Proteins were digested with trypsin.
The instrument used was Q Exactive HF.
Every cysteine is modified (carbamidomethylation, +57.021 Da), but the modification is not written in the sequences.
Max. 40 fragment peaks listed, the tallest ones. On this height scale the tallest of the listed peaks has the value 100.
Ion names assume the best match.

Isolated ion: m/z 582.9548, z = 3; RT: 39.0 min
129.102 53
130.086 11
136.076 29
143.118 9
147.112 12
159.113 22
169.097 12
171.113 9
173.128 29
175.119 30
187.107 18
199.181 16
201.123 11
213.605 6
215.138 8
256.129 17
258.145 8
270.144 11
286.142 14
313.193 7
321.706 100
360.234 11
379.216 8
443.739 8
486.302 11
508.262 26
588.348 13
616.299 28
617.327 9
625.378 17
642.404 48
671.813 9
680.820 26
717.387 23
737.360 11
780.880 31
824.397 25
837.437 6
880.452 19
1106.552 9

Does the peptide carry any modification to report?
Negative.

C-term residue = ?
R = arginine.

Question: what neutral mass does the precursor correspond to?
Result 1745.843 Da; calc: (m/z − 1.00728) × 3.

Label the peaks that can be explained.
175.119 is y1, 642.404 is y5, 321.706 is y5(2+), 379.216 is y6(2+), 443.739 is y7(2+), 508.262 is y8(2+), 616.299 is y10(2+), 680.820 is y11(2+), 737.360 is y12(2+), 780.880 is y13(2+), 824.397 is y14(2+), 187.107 is b2, 625.378 is y5-NH3, 313.193 is y5-NH3(2+), 671.813 is y11-H2O(2+), 169.097 is b2-H2O, 256.129 is b3-H2O, 159.113 is a2, 173.128 is internal-SL-CO, 201.123 is internal-SL

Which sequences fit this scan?
VSSLETDEEDPIRTR - 99%

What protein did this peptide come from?
Uncharacterized protein (DPMN_134400, A0A9D4FXA6), residues 139 to 153 (not unique: other genes encoding it, 1).